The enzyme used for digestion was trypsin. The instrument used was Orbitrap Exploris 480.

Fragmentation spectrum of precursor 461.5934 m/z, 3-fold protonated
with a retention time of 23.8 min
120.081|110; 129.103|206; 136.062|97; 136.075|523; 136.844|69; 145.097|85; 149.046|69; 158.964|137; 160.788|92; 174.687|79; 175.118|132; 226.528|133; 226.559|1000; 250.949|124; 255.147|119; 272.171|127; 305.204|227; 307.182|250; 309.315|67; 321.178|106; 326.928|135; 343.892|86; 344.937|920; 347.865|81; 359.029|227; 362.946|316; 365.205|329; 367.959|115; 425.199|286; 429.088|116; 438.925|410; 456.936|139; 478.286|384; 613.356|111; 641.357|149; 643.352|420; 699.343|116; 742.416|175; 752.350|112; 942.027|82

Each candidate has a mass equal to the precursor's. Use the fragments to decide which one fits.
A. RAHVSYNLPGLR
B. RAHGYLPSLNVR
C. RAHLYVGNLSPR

(C)
Matched b and y ion counts: 2 for A, 2 for B and 8 for C.

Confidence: 99%
Fragment ions: y1 at 175.118, y2 at 272.171, y6 at 643.352, y7 at 742.416, b3 at 365.205, b4 at 478.286, b5 at 641.357, b5²⁺ at 321.178, y2-NH3 at 255.147, a5 at 613.356, imm Y at 136.075